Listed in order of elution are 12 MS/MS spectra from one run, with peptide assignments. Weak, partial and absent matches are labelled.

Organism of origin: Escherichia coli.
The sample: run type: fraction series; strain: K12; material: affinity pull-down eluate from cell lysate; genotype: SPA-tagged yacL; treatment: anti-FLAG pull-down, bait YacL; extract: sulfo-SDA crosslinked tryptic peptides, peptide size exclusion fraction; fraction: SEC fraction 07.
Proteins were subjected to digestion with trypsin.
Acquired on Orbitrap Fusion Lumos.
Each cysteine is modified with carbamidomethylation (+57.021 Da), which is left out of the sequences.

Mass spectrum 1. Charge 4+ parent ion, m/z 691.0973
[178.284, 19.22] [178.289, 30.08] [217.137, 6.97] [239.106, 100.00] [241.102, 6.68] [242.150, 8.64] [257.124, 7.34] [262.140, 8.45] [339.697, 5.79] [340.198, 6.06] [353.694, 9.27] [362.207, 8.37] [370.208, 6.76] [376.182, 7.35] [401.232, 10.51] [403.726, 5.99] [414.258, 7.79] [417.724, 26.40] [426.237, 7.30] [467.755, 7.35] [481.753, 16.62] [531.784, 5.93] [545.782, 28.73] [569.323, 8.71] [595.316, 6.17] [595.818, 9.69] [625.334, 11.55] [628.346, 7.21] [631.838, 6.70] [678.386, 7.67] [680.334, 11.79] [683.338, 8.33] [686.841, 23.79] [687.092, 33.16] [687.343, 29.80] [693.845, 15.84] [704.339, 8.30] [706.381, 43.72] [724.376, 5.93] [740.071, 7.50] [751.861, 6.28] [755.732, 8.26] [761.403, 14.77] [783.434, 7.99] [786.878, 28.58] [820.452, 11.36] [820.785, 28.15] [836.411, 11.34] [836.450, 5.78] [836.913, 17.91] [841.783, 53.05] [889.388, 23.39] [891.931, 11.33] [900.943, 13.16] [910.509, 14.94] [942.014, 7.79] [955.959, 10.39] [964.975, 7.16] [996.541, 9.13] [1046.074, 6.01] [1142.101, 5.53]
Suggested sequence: no reliable match

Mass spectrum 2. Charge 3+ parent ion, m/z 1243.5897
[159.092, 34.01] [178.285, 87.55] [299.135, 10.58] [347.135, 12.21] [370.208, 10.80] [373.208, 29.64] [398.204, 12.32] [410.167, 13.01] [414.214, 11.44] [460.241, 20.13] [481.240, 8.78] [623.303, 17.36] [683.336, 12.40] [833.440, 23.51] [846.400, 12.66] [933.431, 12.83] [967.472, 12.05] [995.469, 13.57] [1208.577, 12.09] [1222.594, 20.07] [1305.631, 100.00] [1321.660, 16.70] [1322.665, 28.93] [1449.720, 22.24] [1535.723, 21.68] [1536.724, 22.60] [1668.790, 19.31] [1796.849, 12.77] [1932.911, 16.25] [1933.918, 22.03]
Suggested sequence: no confident match

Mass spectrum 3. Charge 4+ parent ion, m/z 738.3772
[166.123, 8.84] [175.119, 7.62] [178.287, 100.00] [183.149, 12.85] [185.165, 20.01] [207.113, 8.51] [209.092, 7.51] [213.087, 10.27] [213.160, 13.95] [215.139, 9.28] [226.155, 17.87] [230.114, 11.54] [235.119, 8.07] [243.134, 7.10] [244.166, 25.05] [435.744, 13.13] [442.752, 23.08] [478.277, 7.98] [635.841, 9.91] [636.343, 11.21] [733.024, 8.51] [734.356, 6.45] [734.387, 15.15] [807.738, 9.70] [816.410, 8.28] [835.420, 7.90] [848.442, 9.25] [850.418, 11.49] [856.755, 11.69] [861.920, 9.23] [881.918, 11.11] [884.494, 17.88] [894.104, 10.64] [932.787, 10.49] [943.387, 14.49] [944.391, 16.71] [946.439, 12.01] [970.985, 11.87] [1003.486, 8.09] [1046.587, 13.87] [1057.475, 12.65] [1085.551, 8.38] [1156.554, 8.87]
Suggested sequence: no peptide assigned

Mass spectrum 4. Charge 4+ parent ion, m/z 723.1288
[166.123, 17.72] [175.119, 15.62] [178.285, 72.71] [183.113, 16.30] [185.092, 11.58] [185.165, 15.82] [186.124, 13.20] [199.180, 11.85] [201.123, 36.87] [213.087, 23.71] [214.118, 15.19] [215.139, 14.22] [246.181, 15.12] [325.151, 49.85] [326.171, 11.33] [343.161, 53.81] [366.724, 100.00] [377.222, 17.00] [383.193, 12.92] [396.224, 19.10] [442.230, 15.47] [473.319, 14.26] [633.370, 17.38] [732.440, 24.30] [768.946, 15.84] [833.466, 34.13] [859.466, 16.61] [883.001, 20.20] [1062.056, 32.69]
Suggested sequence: no peptide assigned

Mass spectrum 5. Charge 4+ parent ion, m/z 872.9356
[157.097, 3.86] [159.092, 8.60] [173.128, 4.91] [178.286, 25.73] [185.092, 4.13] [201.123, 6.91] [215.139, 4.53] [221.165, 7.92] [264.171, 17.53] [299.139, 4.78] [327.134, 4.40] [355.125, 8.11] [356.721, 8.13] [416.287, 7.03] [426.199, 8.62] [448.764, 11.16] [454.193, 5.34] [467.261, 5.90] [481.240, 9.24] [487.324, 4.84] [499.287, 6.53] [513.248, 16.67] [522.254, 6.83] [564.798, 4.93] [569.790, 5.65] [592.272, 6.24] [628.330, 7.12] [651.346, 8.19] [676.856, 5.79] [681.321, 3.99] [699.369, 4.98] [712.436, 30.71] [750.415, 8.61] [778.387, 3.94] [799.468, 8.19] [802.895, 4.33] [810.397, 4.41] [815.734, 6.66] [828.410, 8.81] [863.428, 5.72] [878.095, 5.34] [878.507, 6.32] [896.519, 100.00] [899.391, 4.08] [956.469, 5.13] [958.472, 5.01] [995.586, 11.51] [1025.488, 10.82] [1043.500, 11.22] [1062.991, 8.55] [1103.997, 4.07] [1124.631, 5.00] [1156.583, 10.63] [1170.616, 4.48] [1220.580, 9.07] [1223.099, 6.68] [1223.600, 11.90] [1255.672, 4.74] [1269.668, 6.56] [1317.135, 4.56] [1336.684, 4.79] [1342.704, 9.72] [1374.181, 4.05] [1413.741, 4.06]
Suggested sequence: unassigned

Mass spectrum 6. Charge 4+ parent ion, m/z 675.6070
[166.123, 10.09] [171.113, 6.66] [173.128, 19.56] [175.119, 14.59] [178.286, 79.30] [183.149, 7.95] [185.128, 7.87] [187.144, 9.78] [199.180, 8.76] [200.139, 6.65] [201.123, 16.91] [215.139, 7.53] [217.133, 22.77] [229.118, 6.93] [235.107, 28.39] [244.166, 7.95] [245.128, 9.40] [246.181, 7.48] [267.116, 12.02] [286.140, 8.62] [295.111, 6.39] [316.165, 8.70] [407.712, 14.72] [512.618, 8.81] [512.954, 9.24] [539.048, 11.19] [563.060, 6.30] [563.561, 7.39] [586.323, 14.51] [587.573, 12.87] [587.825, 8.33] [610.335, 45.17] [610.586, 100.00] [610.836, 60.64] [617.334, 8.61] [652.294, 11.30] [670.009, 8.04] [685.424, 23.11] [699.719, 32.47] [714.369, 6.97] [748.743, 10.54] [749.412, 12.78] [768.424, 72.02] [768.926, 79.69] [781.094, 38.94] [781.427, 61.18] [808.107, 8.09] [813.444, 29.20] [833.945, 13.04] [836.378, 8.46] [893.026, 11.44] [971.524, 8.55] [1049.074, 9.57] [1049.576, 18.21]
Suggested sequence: not identified

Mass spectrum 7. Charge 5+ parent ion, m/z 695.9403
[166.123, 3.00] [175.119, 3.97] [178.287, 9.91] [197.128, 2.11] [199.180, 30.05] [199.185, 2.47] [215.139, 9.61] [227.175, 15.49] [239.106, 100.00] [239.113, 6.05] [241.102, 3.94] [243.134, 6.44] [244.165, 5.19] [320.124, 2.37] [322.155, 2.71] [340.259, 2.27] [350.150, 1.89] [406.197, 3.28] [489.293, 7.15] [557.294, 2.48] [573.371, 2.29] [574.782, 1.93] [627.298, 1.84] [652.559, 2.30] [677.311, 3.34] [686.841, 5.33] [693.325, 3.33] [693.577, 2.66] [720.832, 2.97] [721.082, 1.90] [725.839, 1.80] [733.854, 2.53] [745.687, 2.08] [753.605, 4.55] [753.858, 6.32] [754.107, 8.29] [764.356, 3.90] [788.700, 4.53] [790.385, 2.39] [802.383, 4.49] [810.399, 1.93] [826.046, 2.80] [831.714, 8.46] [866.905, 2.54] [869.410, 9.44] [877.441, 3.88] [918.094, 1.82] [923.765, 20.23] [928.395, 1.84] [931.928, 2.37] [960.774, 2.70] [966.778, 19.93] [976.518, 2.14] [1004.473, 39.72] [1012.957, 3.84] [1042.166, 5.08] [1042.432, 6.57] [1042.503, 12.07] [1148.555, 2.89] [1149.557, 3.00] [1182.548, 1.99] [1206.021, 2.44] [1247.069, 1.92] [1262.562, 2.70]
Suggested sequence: none found

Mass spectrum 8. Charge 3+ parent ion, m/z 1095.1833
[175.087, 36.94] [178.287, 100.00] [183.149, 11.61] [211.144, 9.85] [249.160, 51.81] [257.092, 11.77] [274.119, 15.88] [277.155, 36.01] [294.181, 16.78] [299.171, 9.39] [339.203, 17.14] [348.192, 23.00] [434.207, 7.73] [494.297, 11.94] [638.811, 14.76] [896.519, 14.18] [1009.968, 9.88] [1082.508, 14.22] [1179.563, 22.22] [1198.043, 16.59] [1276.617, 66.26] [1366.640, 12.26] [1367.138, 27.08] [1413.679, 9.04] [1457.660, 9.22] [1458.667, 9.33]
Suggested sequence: none found

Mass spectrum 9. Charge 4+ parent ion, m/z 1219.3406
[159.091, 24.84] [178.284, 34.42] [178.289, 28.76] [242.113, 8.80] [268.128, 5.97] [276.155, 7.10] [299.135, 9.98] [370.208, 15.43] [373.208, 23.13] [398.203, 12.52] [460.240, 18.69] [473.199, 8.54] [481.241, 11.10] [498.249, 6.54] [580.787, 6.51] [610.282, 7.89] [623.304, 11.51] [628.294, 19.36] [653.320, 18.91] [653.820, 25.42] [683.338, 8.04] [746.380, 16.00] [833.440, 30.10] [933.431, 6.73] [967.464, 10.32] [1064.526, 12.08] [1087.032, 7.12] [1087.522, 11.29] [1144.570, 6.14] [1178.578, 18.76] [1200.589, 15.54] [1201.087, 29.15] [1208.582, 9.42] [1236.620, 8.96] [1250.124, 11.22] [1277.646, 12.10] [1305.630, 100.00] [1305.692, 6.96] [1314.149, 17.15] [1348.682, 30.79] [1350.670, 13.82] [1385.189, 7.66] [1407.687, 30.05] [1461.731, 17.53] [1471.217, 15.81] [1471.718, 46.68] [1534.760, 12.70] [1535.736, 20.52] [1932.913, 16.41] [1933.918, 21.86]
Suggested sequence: no confident match

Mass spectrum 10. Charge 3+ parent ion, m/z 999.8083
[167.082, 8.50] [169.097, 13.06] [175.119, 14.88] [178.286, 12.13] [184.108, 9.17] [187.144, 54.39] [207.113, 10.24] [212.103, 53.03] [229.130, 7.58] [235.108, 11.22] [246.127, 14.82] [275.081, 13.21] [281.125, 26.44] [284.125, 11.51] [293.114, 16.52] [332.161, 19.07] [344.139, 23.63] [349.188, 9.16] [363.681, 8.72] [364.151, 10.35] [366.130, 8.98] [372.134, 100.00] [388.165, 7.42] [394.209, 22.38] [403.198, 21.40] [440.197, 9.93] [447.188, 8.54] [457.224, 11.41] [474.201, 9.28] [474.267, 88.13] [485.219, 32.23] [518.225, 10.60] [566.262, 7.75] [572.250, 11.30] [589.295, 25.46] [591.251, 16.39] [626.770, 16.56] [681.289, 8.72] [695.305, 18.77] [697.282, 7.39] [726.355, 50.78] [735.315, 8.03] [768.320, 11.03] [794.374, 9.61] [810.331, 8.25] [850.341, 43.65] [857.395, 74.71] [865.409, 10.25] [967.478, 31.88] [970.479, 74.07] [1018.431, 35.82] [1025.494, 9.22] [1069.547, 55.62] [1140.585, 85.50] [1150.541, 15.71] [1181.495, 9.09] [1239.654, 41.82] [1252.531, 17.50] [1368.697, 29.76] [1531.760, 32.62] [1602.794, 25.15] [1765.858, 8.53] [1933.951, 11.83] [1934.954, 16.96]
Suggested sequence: DSFYPAIACFPLLLMLAGCAPM[Oxidation]HETR
Conf.: doubtful, 30%
Alternative assignments: none of these, leaning, 70%
Fragment annotation: y1 = 175.119, y7 = 857.395, y12++ = 695.305, b6 = 681.289, b7 = 794.374, b8 = 865.409

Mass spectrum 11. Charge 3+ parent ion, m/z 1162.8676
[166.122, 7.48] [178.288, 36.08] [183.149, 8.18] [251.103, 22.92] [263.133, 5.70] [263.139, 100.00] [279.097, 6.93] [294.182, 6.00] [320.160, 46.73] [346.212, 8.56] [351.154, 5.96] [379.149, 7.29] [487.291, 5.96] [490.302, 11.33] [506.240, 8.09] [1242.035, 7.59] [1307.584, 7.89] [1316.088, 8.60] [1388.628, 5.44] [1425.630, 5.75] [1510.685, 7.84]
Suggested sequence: no reliable match

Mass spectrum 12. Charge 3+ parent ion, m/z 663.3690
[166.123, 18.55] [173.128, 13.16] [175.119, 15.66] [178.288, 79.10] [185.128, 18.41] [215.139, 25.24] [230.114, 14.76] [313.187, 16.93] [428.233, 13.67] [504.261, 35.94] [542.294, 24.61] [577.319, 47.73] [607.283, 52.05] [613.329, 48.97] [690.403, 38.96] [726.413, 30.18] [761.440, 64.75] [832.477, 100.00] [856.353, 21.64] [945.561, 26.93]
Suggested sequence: no confident match